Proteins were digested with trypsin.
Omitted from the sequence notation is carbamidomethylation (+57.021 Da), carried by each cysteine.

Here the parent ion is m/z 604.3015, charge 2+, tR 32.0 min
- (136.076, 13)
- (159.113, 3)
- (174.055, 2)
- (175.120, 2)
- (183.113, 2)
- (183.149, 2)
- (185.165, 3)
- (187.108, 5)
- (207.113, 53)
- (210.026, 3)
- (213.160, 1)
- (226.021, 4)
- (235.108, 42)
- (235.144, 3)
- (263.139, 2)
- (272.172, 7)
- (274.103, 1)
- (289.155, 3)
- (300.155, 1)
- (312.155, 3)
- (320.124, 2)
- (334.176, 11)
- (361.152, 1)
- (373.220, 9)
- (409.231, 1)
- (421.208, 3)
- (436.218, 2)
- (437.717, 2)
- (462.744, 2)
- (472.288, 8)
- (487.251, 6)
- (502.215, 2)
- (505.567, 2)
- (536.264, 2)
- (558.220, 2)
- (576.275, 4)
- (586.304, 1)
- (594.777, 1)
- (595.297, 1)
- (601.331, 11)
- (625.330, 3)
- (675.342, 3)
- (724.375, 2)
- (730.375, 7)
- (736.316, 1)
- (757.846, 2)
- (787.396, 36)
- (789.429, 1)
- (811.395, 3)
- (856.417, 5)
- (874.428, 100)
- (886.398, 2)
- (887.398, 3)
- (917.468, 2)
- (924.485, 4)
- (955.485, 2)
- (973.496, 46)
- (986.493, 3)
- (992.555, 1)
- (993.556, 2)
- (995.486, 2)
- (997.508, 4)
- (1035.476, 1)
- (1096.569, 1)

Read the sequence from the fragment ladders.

The precursor ion (m/z 604.3015, charge 2+) has a neutral mass of 1206.588 Da.

We read the y series from the C-terminus, starting from water plus a proton (19.018):
y1 175.120: +156.102 = R
y2 272.172: +97.052 = P
y3 373.220: +101.048 = T
y4 472.288: +99.068 = V
y5 601.331: +129.043 = E
y6 730.375: +129.044 = E
y7 787.396: +57.021 = G
y8 874.428: +87.032 = S
y9 973.496: +99.068 = V
From: last y ion; to: whole peptide (MH+); difference: 234.10 = a gap (could be A + Y, or F + S, or H + P, in either order)

b series from the N-terminal end, starting value H+ (1.007):
b2 235.108: +234.101 = a gap (could be A + Y, or F + S, or H + P, in either order)
b3 334.176: +99.068 = V
b4 421.208: +87.032 = S
b(n) 736.316: +315.108 = a gap (could be E + W, in either order)

So far the sequence reads [234.101 Da]VSGEEVTPR, with masses in place of the unread parts.

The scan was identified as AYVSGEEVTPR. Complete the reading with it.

234.101: AY, 234.100 by calculation
Total: 1206.588 Da calculated, 1206.588 Da from the precursor.

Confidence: 99%
Explained peaks:
- Y immonium, 136.076
- internal VS-CO, 159.113
- y1, 175.120
- internal VS, 187.108
- a2, 207.113
- b2, 235.108
- internal YV-CO, 235.144
- internal YV, 263.139
- y2, 272.172
- internal SGE, 274.103
- b3, 334.176
- y3, 373.220
- b4, 421.208
- y8²⁺, 437.717
- y4, 472.288
- y9²⁺, 487.251
- parent-H2O²⁺, 595.297
- y5, 601.331
- y6, 730.375
- b7, 736.316
- y7, 787.396
- y8-H2O, 856.417
- y8, 874.428
- y9-H2O, 955.485
- y9, 973.496